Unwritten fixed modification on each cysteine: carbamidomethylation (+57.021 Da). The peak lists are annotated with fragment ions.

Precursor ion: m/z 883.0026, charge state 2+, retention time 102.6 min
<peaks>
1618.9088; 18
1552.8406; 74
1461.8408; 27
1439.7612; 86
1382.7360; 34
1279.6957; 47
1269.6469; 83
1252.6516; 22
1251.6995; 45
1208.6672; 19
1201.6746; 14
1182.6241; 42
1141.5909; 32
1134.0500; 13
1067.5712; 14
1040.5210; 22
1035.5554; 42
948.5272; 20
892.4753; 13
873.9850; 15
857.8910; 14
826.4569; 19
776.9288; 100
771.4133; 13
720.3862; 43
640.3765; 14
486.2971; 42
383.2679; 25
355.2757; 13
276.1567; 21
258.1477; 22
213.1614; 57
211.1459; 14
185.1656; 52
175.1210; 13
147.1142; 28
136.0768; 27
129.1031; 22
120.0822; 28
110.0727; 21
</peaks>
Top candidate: not identified
Precursor neutral mass: 1763.991 Da

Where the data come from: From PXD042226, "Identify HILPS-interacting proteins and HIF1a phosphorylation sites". Sample: Homo sapiens. Digestion: trypsin. Run on Q Exactive, fragmented with HCD.